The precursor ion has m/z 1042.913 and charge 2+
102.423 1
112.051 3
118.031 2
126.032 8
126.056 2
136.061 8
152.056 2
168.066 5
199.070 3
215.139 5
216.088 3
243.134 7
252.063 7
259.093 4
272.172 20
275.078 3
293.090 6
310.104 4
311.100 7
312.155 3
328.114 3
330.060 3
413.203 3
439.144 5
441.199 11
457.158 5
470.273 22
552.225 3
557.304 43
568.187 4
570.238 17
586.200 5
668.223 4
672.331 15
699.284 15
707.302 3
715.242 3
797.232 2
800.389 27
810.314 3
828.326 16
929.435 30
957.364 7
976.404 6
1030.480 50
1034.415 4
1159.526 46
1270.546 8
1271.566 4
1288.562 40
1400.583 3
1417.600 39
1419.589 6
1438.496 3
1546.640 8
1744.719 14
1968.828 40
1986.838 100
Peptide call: IES(+79.97)EEEEETEQDSPTPR
How sure: 99%
Modified residues: phosphorylation on S3
Molecular formula: C80H126N21O42P
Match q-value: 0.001
From protein: Death domain-containing protein (A0A913Y6J5)
Precursor neutral mass: 2083.811 Da
Residues whose order the peaks leave open: I1-E2, S3-E4, P14-T15, P16-R17
Peak identities:
272.172: y2
470.273: y4
557.304: y5
672.331: y6
800.389: y7
929.435: y8
1030.480: y9
1159.526: y10
1288.562: y11
1417.600: y12
1546.640: y13
243.134: b2
668.223: b5
1270.546: y11-18
1400.583: y12-17
1744.719: y15-98
312.155: b3-98
441.199: b4-98
570.238: b5-98
699.284: b6-98
828.326: b7-98
957.364: b8-98
215.139: a2
259.093: EE internal

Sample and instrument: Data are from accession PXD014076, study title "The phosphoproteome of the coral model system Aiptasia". Source organism: Exaiptasia diaphana. Urea lysis, FASP trypsin/Lys-C digestion, high pH reversed-phase fractionation, TiO2 phosphopeptide enrichment, nanoLC on C18 with Q Exactive HF (DDA) or Orbitrap Fusion Lumos (DIA). Recorded for this sample: material: whole anemones; extract: TiO2 phosphopeptide enrichment after high pH fractionation. Digestion protease: trypsin. These are deconvoluted peaks, so an ion of higher charge, the precursor included, can appear at its 1+ m/z.